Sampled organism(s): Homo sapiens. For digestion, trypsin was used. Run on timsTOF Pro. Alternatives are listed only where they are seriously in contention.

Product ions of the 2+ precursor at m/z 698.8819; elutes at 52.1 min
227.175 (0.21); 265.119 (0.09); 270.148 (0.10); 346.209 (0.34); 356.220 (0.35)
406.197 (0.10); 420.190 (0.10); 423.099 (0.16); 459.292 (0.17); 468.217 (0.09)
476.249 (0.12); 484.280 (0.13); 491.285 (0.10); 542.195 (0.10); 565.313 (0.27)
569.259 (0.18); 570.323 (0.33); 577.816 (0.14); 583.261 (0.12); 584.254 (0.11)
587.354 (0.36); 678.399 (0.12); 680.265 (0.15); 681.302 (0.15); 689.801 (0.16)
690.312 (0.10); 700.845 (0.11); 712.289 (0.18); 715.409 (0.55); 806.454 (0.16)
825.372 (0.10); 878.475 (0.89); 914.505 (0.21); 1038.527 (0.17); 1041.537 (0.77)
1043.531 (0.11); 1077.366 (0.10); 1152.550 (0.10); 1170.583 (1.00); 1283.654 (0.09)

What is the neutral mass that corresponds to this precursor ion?
M = (m/z − 1.00728) × 2 = 1395.749 Da.

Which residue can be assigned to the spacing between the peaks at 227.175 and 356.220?
The residue mass of glutamate (E) is 129.043, which matches the gap of 129.045.

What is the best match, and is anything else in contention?
1. LIEYYQQLAQK (prob. 99%)

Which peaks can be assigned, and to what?
1170.583 y9+ | 878.475 y7+ | 1041.537 y8+ | 715.409 y6+ | 587.354 y5+ | 356.220 b3+ | 346.209 y3+ | 570.323 y5-NH3+ | 227.175 b2+ | 569.259 IEYY internal | 459.292 y4+ | 406.197 IEY internal | 420.190 YQQ internal | 1283.654 y10+

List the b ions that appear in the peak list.
b2 and b3.

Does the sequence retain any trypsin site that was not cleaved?
None.

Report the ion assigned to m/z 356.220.
The peak at m/z 356.220 is assigned to b3+, which represents the first 3 residues (LIE), charge 1+.

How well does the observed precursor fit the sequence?
From the calculated m/z, 698.8772, an error of +6.7 ppm follows.